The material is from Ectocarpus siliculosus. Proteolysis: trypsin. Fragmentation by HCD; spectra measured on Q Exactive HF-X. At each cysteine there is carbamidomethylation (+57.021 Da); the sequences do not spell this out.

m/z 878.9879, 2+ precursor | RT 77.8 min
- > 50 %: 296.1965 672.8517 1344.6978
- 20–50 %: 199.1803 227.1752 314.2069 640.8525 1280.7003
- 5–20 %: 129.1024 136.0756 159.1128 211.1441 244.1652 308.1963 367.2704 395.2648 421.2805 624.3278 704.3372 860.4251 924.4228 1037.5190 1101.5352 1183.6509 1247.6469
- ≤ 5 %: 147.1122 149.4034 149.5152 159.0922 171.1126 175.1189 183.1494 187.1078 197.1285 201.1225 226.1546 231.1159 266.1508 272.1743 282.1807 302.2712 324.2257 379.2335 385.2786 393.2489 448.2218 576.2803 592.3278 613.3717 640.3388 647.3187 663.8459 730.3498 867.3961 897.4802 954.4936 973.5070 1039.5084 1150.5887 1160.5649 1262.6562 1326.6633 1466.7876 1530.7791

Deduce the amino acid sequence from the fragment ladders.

A precursor at m/z 878.9879 with charge 2+ means a neutral mass of 1755.961 Da.

The y-ion series, read from the C-terminus, with a start of 19.018 (water plus a proton):
y1 147.1122: +128.0944 = K
y2 244.1652: +97.0530 = P
y4 448.2218: +204.0566 = tentatively G + M(+15.99), order unknown
y5 576.2803: +128.0585 = Q
y6 647.3187: +71.0384 = A
y7 704.3372: +57.0185 = G
y8 867.3961: +163.0589 = Y
y9 924.4228: +57.0267 = G
y10 1037.5190: +113.0962 = L/I
y11 1150.5887: +113.0697 = L/I
y12 1247.6469: +97.0582 = P
y13 1344.6978: +97.0509 = P
y ion 1530.7791: +186.0813 = tentatively W, or A + D, or E + G, or S + V, order unknown
What remains between the final y ion and the whole peptide (MH+)? 226.19 = an open gap

The b ladder begins at 1.007 (a proton) and is read from the N-terminus:
b2 227.1752: +226.1679 = a mass that would fit L/I + L/I
b3 314.2069: +87.0317 = S

Between the cleavages of b 314.2069 and y 1344.6978, by the precursor mass: 99.07 = V

The steps fix (226.1679 Da)SVPPLLGYGAQ(204.0566 Da)PK, where a mass stands for residues that they leave open. Mass does not tell L from I, so L stands for either.

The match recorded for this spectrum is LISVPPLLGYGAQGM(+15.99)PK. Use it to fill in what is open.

226.1679: LI, 226.168 by calculation
204.0566: GM(+15.99), 204.057 by calculation
Whole peptide: calculated 1755.959 Da, measured 1755.961.

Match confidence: 0.99
Annotated peaks:
y13++ 672.85
b3-H2O+ 296.20
y13+ 1344.70
b2+ 227.18
y13-CH4SO++ 640.85
y13-CH4SO+ 1280.70
a2+ 199.18
b3+ 314.21
b4-H2O+ 395.26
y2+ 244.17
y9+ 924.42
y12+ 1247.65
y10+ 1037.52
internal PPLL 421.28
imm. Y 136.08
internal SV-CO 159.11
y9-CH4SO+ 860.43
y12++ 624.33
y7+ 704.34
internal PPL 308.20
internal PL 211.14
y1-H2O+ 129.10
y12-CH4SO+ 1183.65
internal PL-CO 183.15
y2-H2O+ 226.15
y10-CH4SO+ 973.51
y1+ 147.11
y11+ 1150.59
internal IS 201.12
y4+ 448.22
internal PLL 324.23
y8+ 867.40
y15+ 1530.78
y6+ 647.32
internal VP 197.13
y12-CH4SO++ 592.33
internal SV 187.11
y7-CH4SO+ 640.34
y5+ 576.28
internal LG 171.11